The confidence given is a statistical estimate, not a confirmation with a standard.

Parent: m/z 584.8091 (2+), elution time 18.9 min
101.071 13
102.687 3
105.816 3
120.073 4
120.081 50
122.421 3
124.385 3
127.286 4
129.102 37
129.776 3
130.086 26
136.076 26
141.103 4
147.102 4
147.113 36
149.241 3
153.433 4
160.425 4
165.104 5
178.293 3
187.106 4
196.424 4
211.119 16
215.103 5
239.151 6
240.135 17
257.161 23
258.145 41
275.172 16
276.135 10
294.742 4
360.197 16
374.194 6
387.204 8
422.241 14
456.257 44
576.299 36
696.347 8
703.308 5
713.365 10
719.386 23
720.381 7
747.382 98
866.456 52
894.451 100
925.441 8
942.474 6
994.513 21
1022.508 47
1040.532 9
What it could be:
  ARLN[Deamidated]QYFQK: 98%
Modified residues: deamidation on N4; Formula: C53H81N15O15; Intensity explained: 83%; Bonds covered: 4 of 8; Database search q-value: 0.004; From protein: ATP-dependent RNA helicase A (DHX9, Q08211); Observed mass: 1167.604 Da; Order not fixed by the main ion series: A1-N4, Q5-Y6
Assignments: 101.071: imm Q, 120.081: imm F, 129.102: y1-H2O, 130.086: y1-NH3, 136.076: imm Y, 147.113: y1, 211.119: b2-NH3, 257.161: y2-H2O, 258.145: y2-NH3, 275.172: y2, 276.135: int. FQ, 374.194: b6^2, 422.241: y3, 456.257: b4, 576.299: prec-NH3^2, 713.365: y5, 719.386: a6, 747.382: b6, 866.456: a7, 894.451: b7, 994.513: a8, 1022.508: b8

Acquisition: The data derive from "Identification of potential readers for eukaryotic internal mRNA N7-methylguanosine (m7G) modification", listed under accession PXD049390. Biological source: Homo sapiens. Sample details: strain: HepG2; material: cell lysate; extract: biotinylated RNA probe streptavidin pull-down; fraction: gel band 02. Proteins were digested with trypsin. For these measurements the instrument was Orbitrap Fusion Lumos.